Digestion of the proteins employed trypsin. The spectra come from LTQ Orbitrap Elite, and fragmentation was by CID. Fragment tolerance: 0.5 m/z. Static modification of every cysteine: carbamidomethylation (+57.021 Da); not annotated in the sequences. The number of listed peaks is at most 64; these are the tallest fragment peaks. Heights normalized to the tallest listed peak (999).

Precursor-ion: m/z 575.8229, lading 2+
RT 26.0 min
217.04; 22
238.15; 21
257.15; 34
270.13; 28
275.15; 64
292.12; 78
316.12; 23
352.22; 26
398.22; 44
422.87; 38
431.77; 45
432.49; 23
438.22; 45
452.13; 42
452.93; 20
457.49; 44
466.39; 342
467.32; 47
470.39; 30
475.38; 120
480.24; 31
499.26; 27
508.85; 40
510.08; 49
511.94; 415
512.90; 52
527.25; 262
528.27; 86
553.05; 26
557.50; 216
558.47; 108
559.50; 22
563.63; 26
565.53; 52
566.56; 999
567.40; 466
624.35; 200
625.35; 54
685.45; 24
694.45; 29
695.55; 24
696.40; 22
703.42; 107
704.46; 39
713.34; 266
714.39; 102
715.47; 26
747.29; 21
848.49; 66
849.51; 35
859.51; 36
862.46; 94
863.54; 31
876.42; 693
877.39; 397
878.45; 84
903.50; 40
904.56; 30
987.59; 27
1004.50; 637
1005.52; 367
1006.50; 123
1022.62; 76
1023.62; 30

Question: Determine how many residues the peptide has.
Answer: Length: 8 residues.

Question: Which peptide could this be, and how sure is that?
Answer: RLQEWYKK 0.99

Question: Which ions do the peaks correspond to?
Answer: y2-H2O 257.15, b2 270.13, y2 275.15, b3 398.22, y3 438.22, a4 499.26, b4 527.25, b4 13C 528.27, precursor-H2O++ 566.56, y4 624.35, y4 13C 625.35, b5 713.34, b5 13C 714.39, b6 876.42, b6 13C 877.39, b7 1004.50, b7 13C 1005.52

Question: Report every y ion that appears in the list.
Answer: y2, y3 and y4.

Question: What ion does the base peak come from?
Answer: m/z 566.56 is due to precursor-H2O++, that is, the whole peptide after loss of water.